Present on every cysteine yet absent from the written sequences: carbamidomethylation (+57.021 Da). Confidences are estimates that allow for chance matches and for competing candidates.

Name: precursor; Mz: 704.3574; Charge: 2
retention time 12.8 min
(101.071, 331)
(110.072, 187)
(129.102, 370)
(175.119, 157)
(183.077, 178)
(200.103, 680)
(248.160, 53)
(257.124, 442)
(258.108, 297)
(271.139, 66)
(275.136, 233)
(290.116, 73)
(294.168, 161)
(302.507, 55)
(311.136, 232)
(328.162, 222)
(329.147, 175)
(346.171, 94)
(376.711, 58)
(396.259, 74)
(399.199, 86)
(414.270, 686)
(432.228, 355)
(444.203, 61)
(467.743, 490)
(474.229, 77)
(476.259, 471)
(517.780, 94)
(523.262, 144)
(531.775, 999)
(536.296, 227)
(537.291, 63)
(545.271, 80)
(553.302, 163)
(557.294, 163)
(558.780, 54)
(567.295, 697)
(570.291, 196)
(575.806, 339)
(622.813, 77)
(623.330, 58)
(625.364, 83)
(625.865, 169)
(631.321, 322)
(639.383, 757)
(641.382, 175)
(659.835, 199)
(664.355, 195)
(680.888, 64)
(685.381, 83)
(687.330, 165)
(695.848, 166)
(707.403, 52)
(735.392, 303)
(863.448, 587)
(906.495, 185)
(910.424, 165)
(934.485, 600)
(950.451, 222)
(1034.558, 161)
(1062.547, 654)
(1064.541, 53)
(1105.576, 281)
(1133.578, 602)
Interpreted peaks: 275.136 = y3 +QGA; 346.171 = y4 +A; 474.229 = y5 +Q; 545.271 = y6 +A; 294.168 = b2 +HR; 536.296 = b4 +IE; 664.355 = b5 +Q; 735.392 = b6 +A; 863.448 = b7 +Q; 432.228 = b7++; 934.485 = b8 +A; 467.743 = b8++; 1062.547 = b9 +Q; 531.775 = b9++; 1133.578 = b10 +A; 567.295 = b10++; 631.321 = b11++ +Q; 659.835 = b12++ +G; 257.124 = y3-H2O; 258.108 = y3-NH3; 328.162 = y4-H2O; 329.147 = y4-NH3; 523.262 = b9-NH3++; 558.780 = b10-NH3++; 622.813 = b11-NH3++; 906.495 = a8; 695.848 = prec-NH3++; 200.103 = internal-QA; 271.139 = internal-AQA; 399.199 = internal-QAQA; 101.071 = imm(Q); 110.072 = imm(H)
Leading candidate: HRIEQAQAQAQGA, probability 99%
PTMs: none
Monoisotopic mass: 1406.7015 Da
Bonds covered: 10 of 12
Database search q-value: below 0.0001
Protein's organism: Nasonia vitripennis
Order not shown by the fragments: H1-R2, I3-E4

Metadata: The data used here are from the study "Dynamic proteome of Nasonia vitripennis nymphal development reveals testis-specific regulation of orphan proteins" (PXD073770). Source species: Nasonia vitripennis. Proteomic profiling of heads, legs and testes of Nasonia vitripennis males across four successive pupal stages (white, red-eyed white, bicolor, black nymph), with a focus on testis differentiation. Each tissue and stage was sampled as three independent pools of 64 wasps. The proteins had been digested by trypsin. Acquired on Q Exactive HF.